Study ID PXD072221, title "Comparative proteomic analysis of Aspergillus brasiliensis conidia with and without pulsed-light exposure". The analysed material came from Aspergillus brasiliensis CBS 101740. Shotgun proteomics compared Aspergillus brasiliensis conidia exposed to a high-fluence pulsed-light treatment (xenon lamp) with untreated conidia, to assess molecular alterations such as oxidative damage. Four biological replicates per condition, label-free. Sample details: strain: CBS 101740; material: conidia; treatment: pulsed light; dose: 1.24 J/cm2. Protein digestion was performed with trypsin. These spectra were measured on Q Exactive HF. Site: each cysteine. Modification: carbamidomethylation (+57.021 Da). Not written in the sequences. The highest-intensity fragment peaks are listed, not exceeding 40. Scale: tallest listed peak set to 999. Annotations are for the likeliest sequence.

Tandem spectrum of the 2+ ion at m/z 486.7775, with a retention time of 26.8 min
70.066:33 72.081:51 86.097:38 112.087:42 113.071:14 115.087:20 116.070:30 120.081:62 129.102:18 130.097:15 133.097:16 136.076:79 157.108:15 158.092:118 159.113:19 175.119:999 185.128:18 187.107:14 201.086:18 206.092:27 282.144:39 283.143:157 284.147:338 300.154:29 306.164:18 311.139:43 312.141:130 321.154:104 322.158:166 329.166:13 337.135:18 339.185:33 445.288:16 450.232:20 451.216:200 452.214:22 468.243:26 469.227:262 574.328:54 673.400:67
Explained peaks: y1 = 175.12, y1-NH3 = 158.09, y6 = 673.40, y5 = 574.33, immonium V = 72.08, immonium R-NH3 = 112.09, b3-H2O = 282.14, b3 = 300.15, int. SV-CO = 159.11, b2 = 201.09, y4 = 445.29, y1-H2O = 157.11, int. SV = 187.11
Assignment: (+42.01)-ASVVEAAKR
Estimated confidence: 99%
Modified residues: acetylation on the N-terminus | Chemical formula: C41H73N13O14 | Calculated monoisotopic mass: 971.5400 Da | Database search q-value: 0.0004 | Precursor neutral mass: 971.540 Da